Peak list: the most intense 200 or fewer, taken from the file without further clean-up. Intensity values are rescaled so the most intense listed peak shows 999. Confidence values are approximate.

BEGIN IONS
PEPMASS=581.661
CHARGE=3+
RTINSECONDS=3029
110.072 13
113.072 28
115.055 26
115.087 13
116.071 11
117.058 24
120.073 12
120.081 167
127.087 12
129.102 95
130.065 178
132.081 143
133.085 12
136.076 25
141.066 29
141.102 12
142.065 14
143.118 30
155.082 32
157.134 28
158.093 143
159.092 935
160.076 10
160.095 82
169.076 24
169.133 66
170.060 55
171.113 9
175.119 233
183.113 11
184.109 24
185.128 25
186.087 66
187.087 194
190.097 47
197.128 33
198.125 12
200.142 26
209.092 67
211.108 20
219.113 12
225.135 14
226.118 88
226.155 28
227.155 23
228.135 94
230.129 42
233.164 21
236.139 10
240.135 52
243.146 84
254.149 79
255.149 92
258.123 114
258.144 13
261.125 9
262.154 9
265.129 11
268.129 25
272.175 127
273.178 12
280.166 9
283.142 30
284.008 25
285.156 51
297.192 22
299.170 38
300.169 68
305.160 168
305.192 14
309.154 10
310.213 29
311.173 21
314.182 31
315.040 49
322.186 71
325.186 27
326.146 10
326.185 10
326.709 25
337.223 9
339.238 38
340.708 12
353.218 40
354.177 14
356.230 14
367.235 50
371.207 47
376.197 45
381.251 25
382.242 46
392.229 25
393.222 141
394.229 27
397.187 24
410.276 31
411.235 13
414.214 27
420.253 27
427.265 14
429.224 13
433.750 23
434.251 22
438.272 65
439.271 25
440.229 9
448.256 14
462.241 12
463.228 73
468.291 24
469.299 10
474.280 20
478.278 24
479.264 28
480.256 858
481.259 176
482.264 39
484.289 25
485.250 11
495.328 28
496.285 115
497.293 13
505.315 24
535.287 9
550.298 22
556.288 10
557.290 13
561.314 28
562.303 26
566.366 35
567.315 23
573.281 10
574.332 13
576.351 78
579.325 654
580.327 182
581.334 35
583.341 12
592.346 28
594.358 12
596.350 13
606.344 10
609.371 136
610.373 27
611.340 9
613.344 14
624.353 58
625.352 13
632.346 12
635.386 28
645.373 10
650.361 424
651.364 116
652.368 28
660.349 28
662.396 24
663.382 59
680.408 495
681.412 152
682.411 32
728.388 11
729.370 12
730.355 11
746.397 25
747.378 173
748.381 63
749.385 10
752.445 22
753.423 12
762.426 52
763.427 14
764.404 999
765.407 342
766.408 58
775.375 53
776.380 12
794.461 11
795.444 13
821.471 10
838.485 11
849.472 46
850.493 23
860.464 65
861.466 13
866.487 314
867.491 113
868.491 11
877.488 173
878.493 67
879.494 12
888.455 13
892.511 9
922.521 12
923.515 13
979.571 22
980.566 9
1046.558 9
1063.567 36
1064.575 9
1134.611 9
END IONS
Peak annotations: 175.119 (y1 +R), 322.186 (y2 +F), 393.222 (y3 +A), 480.256 (y4 +S), 579.325 (y5 +V), 650.361 (y6 +A), 764.404 (y7 +N), 877.488 (y8 +I), 1063.567 (y9 +W), 1134.611 (y10 +A), 624.353 (y11^2+ +L), 243.146 (b2 +NK), 300.169 (b3 +G), 496.285 (b5 +PV), 609.371 (b6 +L), 305.192 (b6^2+), 680.408 (b7 +A), 340.708 (b7^2+), 866.487 (b8 +W), 433.750 (b8^2+), 979.571 (b9 +I), 158.093 (y1-NH3), 305.160 (y2-NH3), 376.197 (y3-NH3), 462.241 (y4-H2O), 463.228 (y4-NH3), 561.314 (y5-H2O), 562.303 (y5-NH3), 632.346 (y6-H2O), 746.397 (y7-H2O), 747.378 (y7-NH3), 860.464 (y8-NH3), 225.135 (b2-H2O), 226.118 (b2-NH3), 113.072 (b2-H2O^2+), 283.142 (b3-NH3), 478.278 (b5-H2O), 479.264 (b5-NH3), 240.135 (b5-NH3^2+), 592.346 (b6-NH3), 662.396 (b7-H2O), 663.382 (b7-NH3), 468.291 (a5), 127.087 (internal-GP-CO), 143.118 (internal-AV-CO), 155.082 (internal-GP), 157.134 (internal-LA-CO), 169.133 (internal-PV-CO), 171.113 (internal-AV), 185.128 (internal-LA), 186.087 (internal-NA), 197.128 (internal-PV), 219.113 (internal-AF), 228.135 (internal-IN), 230.129 (internal-AW-CO), 254.149 (internal-GPV), 258.123 (internal-AW), 258.144 (internal-AVS), 285.156 (internal-NAV), 299.170 (internal-INA), 310.213 (internal-PVL), 367.235 (internal-GPVL), 371.207 (internal-LAW), 381.251 (internal-PVLA), 382.242 (internal-KGPV), 414.214 (internal-WIN), 484.289 (internal-LAWI), 485.250 (internal-AWIN), 120.081 (imm. F), 159.092 (imm. W), 160.095 (imm. W 13C), 394.229 (y3 13C), 434.251 (b8^2+ 13C), 469.299 (a5 13C), 481.259 (y4 13C), 482.264 (y4 13C2), 497.293 (b5 13C), 580.327 (y5 13C), 581.334 (y5 13C2), 610.373 (b6 13C), 651.364 (y6 13C), 652.368 (y6 13C2), 681.412 (b7 13C), 682.411 (b7 13C2), 748.381 (y7-NH3 13C), 749.385 (y7-NH3 13C2), 765.407 (y7 13C), 766.408 (y7 13C2), 861.466 (y8-NH3 13C), 867.491 (b8 13C), 868.491 (b8 13C2), 878.493 (y8 13C), 879.494 (y8 13C2), 980.566 (b9 13C), 1064.575 (y9 13C)
Call: NKGPVLAWINAVSAFR
How sure: almost certain
Alternative assignments: none close
PTMs: none | Elemental formula: C81H127N23O20 | From protein: Beta-Ala-His dipeptidase (CNDP1, Q96KN2) | Organism: Homo sapiens | Order taken from the database: N1-K2, P4-V5

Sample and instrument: Species sampled: Homo sapiens. Fragmentation = HCD.